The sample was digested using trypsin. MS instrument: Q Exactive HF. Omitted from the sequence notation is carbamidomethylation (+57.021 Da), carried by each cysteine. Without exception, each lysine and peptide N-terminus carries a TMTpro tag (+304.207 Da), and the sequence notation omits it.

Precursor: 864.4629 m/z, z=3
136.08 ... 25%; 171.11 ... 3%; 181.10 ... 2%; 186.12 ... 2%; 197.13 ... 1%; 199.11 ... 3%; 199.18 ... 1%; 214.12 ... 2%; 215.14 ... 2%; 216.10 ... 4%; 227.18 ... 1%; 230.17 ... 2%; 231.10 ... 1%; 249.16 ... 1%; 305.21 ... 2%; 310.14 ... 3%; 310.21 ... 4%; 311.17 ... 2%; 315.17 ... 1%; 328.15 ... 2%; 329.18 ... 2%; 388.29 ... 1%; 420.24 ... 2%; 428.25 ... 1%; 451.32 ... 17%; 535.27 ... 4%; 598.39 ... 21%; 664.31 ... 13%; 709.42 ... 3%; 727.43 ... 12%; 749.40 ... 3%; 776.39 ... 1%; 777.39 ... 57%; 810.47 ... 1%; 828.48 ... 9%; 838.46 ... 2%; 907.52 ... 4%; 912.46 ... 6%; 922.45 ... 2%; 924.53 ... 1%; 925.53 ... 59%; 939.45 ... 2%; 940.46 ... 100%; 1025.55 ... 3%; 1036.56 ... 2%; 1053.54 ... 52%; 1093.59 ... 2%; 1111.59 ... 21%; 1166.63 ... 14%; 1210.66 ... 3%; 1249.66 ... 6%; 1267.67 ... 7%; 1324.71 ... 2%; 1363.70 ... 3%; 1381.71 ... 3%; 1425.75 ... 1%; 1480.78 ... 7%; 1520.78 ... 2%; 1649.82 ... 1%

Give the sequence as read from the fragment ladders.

Precursor neutral mass is 2590.367 Da (m/z 864.4629, charge state 3+).

Series: y; read from: C-terminus; start: water plus a proton (19.018):
y1 451.32: +432.30 = K(+304.21)
y2 598.39: +147.07 = F
y3 727.43: +129.04 = E
y4 828.48: +101.05 = T
y5 925.53: +97.05 = P
y ion 1111.59: +186.06 = a gap that could be W, or A + D, or E + G
y ion 1210.66: +99.07 = V
y ion 1324.71: +114.05 = N
y ion 1425.75: +101.04 = T
Whole peptide (MH+) minus the last y ion: 1165.62 = a gap (residues unknown)

Stepping through the b ions from the N-terminus, beginning from a proton (1.007):
b1 420.24: +419.23 = D with the terminal +304.21
b2 535.27: +115.03 = D
b3 664.31: +129.04 = E
b4 777.39: +113.08 = L/I
b5 940.46: +163.07 = Y
b6 1053.54: +113.08 = L/I
b7 1166.63: +113.09 = L/I
b8 1267.67: +101.04 = T
b9 1381.71: +114.04 = N
b10 1480.78: +99.07 = V

That gives DDELYLLTNV[186.06 Da]PTEFK; these steps do not settle the rest. Read L as L or I.

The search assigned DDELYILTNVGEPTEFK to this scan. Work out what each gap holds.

Gap 186.06 -> GE (186.064)
Its calculated mass is 2590.366 Da, and the precursor gives 2590.367.

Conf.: 0.99
Assigned peaks: 451.32 y1 +K; 598.39 y2 +F; 727.43 y3 +E; 828.48 y4 +T; 925.53 y5 +P; 1111.59 y7 +GE; 1210.66 y8 +V; 1324.71 y9 +N; 1425.75 y10 +T; 420.24 b1 +D; 535.27 b2 +D; 664.31 b3 +E; 777.39 b4 +L; 940.46 b5 +Y; 1053.54 b6 +I; 1166.63 b7 +L; 1267.67 b8 +T; 1381.71 b9 +N; 1480.78 b10 +V; 709.42 y3-H2O; 810.47 y4-H2O; 907.52 y5-H2O; 1036.56 y6-H2O; 1093.59 y7-H2O; 922.45 b5-H2O; 1249.66 b8-H2O; 1363.70 b9-H2O; 1520.78 b11-NH3; 1649.82 b12-NH3; 749.40 a4; 912.46 a5; 1025.55 a6; 171.11 internal-PT-CO; 181.10 internal-PT-H2O; 186.12 internal-NV-CO; 197.13 internal-LT-H2O; 199.11 internal-PT; 199.18 internal-IL-CO; 214.12 internal-NV; 215.14 internal-LT; 216.10 internal-TN; 227.18 internal-IL; 231.10 internal-TE; 310.14 internal-EPT-H2O; 311.17 internal-LTN-H2O; 315.17 internal-TNV; 328.15 internal-EPT; 329.18 internal-LTN; 428.25 internal-LTNV; 136.08 imm Y; 305.21 whole tag